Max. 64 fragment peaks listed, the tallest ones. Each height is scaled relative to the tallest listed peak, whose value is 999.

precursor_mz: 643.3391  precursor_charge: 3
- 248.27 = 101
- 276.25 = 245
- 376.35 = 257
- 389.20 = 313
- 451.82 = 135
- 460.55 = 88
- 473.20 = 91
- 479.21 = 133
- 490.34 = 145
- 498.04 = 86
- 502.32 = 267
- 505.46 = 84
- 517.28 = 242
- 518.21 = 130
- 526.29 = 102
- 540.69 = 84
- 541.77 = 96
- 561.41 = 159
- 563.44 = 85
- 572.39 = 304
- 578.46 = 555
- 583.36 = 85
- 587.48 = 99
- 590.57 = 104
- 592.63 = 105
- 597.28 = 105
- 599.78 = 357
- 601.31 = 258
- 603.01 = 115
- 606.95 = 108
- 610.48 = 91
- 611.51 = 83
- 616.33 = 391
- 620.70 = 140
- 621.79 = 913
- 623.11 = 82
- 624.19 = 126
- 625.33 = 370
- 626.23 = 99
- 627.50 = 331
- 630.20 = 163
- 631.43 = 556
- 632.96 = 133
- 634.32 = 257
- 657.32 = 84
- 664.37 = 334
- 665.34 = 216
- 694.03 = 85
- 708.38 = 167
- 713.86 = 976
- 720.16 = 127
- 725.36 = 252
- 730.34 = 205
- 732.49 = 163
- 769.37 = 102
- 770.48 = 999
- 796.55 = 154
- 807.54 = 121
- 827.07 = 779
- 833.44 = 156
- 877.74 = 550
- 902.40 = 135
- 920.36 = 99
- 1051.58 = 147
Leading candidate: [TMT6plex]-LC[Carbamidomethyl]C[Carbamidomethyl]GLSMFEVILTR
Conf.: 99%
Other possibilities: none found
PTMs: a TMT 6/10/11-plex tag on the N-terminus, carbamidomethylation on C2 and carbamidomethylation on C3 | Elemental formula: C81[13C]4H143N20[15N]O23S3 | Cleavages seen: 10 of 13 | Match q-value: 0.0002 | Neutral mass: 1926.995 Da
Marked peaks:
- 248.27 = 101 "?"
- 276.25 = 245 "y2"
- 376.35 = 257 "?"
- 389.20 = 313 "y3"
- 451.82 = 135 "?"
- 460.55 = 88 "?"
- 473.20 = 91 "?"
- 479.21 = 133 "?"
- 490.34 = 145 "?"
- 498.04 = 86 "?"
- 502.32 = 267 "y4"
- 505.46 = 84 "?"
- 517.28 = 242 "?"
- 518.21 = 130 "?"
- 526.29 = 102 "b7²⁺"
- 540.69 = 84 "?"
- 541.77 = 96 "?"
- 561.41 = 159 "?"
- 563.44 = 85 "?"
- 572.39 = 304 "?"
- 578.46 = 555 "?"
- 583.36 = 85 "y5-H2O"
- 587.48 = 99 "?"
- 590.57 = 104 "?"
- 592.63 = 105 "?"
- 597.28 = 105 "?"
- 599.78 = 357 "b8²⁺"
- 601.31 = 258 "y5"
- 603.01 = 115 "?"
- 606.95 = 108 "?"
- 610.48 = 91 "?"
- 611.51 = 83 "?"
- 616.33 = 391 "?"
- 620.70 = 140 "?"
- 621.79 = 913 "?"
- 623.11 = 82 "?"
- 624.19 = 126 "?"
- 625.33 = 370 "?"
- 626.23 = 99 "?"
- 627.50 = 331 "?"
- 630.20 = 163 "?"
- 631.43 = 556 "?"
- 632.96 = 133 "?"
- 634.32 = 257 "?"
- 657.32 = 84 "?"
- 664.37 = 334 "b9²⁺"
- 665.34 = 216 "?"
- 694.03 = 85 "?"
- 708.38 = 167 "?"
- 713.86 = 976 "b10²⁺ or y12²⁺"
- 720.16 = 127 "b4"
- 725.36 = 252 "?"
- 730.34 = 205 "y6"
- 732.49 = 163 "?"
- 769.37 = 102 "?"
- 770.48 = 999 "b11²⁺"
- 796.55 = 154 "?"
- 807.54 = 121 "?"
- 827.07 = 779 "b12²⁺"
- 833.44 = 156 "b5"
- 877.74 = 550 "b13²⁺"
- 902.40 = 135 "b6-H2O"
- 920.36 = 99 "b6"
- 1051.58 = 147 "b7"

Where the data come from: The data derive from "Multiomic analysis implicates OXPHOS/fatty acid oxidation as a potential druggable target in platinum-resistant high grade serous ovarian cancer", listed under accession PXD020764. Organism of origin: Homo sapiens. Recorded for this sample: material: cells; health: high grade serous ovarian cancer; extract: acetyl-lysine peptide enrichment (acetylome); multiplexed conditions: cell line pairs (platinum-sensitive and resistant), carboplatin 8 h, 24 h or vehicle, plus bridge channel. Enzyme used for proteolysis: trypsin. Spectra from Orbitrap Fusion, fragmentation method CID. Fragments were measured at unit resolution, so match them within 0.5 m/z.